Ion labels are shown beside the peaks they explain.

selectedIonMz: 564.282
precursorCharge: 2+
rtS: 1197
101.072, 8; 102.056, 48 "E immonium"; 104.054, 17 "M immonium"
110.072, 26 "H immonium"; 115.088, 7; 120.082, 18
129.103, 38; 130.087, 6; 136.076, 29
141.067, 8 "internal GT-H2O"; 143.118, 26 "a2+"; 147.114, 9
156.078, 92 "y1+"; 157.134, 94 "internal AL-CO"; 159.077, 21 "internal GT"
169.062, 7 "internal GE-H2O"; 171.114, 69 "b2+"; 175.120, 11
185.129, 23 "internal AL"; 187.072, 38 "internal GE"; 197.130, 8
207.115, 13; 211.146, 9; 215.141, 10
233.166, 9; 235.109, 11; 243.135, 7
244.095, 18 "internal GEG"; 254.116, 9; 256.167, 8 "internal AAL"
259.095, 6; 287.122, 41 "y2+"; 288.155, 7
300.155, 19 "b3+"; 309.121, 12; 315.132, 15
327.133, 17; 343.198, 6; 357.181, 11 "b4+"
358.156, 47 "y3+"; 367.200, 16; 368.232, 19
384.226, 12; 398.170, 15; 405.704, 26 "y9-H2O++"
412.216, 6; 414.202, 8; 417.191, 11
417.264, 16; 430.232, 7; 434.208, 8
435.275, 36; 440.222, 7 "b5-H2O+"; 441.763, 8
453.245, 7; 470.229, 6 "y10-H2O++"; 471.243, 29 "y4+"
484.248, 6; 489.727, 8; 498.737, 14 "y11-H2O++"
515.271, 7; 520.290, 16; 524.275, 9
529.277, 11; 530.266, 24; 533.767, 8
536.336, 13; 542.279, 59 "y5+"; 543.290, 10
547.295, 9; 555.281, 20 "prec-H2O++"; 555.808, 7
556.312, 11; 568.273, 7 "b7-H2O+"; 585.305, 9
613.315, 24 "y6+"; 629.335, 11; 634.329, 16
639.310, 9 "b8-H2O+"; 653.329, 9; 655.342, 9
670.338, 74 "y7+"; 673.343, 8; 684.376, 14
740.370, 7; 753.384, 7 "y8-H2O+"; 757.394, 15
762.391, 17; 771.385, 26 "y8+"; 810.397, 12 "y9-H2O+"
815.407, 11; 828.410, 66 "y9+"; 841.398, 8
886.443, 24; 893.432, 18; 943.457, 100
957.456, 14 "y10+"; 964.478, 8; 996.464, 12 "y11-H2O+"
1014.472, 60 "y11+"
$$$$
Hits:
#1 LGEGTGAALAMH | 0.99
Elemental formula: C47H78N14O16S; Intensity explained: 56%; Cleavage: one end was not made by the enzyme; Order not shown by the fragments: none

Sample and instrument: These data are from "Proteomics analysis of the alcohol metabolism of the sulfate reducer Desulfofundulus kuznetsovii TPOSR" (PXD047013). The sample analysed here came from Desulfofundulus sp. TPOSR. Sample conditions: strain: TPOSR (DSM 110707); genome: GCF_011393055.1; material: cells; time: mid-exponential phase. The proteins were cleaved with trypsin. For these measurements the instrument was Orbitrap Exploris 480 and fragmentation was done by HCD.